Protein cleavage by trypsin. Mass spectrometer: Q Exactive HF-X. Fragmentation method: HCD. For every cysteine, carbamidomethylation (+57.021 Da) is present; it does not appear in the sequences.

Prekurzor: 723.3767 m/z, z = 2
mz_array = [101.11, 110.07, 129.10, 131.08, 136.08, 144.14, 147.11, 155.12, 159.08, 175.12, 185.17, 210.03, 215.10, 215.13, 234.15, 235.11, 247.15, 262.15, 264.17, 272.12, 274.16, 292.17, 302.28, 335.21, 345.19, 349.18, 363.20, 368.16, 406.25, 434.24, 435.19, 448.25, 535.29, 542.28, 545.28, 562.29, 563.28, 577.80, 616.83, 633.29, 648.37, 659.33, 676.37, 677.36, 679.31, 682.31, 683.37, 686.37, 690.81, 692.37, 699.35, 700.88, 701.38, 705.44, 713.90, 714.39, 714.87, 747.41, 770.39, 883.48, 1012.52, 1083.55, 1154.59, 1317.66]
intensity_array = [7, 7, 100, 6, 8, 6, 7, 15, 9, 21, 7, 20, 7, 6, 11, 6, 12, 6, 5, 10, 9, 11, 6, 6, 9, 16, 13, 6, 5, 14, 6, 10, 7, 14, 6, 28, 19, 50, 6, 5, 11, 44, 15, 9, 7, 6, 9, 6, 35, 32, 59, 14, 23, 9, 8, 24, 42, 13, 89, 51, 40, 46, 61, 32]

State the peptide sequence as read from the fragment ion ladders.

Precursor record: m/z 723.3767 | charge 2+ | neutral mass 1444.739 Da.

y series, read from the C-terminus, starting from water plus a proton (19.018):
y1 175.12: +156.10 = R
y2 262.15: +87.03 = S
y3 349.18: +87.03 = S
y4 448.25: +99.07 = V
y5 562.29: +114.04 = N
y6 699.35: +137.06 = H
y7 770.39: +71.04 = A
y8 883.48: +113.09 = L/I
y9 1012.52: +129.04 = E
y10 1083.55: +71.03 = A
y11 1154.59: +71.04 = A
y12 1317.66: +163.07 = Y
Delta (MH+ - last y): 128.09 = K

b series (read from the N-terminus; start 1.007, a proton):
b2 292.17: +291.16 = a gap that could be K + Y
b3 363.20: +71.03 = A
b4 434.24: +71.04 = A
b5 563.28: +129.04 = E
b6 676.37: +113.09 = L/I
b7 747.41: +71.04 = A

The peptide in the match is KYAAEIAHNVSSR, at 1444.742 Da by calculation. The steps do not tell L from I, so the letters chosen there are not shown by the ladders.

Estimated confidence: almost certain
Annotation:
101.11	a1
110.07	imm. H
136.08	imm. Y
175.12	y1
235.11	YA internal
262.15	y2
264.17	a2
272.12	AAE internal
274.16	b2-H2O
292.17	b2
335.21	a3
345.19	b3-H2O
349.18	y3
363.20	b3
406.25	a4
434.24	b4
435.19	YAAE internal
448.25	y4
535.29	a5
542.28	y10 2+
545.28	b5-H2O
562.29	y5
563.28	b5
577.80	y11 2+
648.37	a6
659.33	y12 2+
676.37	b6
699.35	y6
714.87	p-NH3 2+
747.41	b7
770.39	y7
883.48	y8
1012.52	y9
1083.55	y10
1154.59	y11
1317.66	y12